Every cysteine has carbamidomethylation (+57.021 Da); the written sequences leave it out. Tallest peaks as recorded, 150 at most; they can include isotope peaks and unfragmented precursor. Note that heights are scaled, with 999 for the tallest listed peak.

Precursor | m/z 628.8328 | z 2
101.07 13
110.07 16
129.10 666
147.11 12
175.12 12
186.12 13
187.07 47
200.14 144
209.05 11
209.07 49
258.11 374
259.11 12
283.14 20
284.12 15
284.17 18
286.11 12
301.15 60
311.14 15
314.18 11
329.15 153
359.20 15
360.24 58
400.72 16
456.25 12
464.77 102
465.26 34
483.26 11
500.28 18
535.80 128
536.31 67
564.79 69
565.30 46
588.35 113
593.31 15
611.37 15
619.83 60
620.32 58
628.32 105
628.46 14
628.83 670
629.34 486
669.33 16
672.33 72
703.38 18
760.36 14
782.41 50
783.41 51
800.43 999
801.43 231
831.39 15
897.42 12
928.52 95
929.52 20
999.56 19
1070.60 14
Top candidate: ADAAKPDLDRGK
Certainty: 99%
Modified residues: none
Molecular formula: C52H89N17O19
Mass error: -0.8 ppm
Measured neutral mass: 1255.651 Da
Peptide ends: one end was not made by the enzyme
Peak identities:
129.10 → y1-H2O
147.11 → y1
186.12 → y2-H2O
187.07 → b2
200.14 → internal-AK
258.11 → b3
259.11 → b3 isotope
301.15 → a4
311.14 → b4-H2O
329.15 → b4
360.24 → y3
400.72 → y7^2+
456.25 → y8-NH3^2+
464.77 → y8^2+
465.26 → y8^2+ isotope
500.28 → y9^2+
535.80 → y10^2+
536.31 → y10^2+ isotope
588.35 → y5
593.31 → y11^2+
619.83 → prec-H2O^2+
620.32 → prec-NH3^2+
628.83 → prec^2+
629.34 → prec^2+ isotope
669.33 → b7
703.38 → y6
782.41 → b8
783.41 → y7-NH3
800.43 → y7
801.43 → y7 isotope
897.42 → b9
928.52 → y8
929.52 → y8 isotope
999.56 → y9
1070.60 → y10

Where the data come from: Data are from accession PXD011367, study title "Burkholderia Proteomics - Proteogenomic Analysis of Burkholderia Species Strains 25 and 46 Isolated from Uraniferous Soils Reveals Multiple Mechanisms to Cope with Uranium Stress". Species of origin: Burkholderia sp. H5.7(2011). Sample details: strain: SRS-46; genome: SAMN08567954; material: cells; treatment: untreated (no uranium); dose: 0 µM uranium; time: 1 day; medium: 4 M medium with 0.04% yeast extract. Proteins were digested with trypsin. Mass spectrometer used: Q Exactive.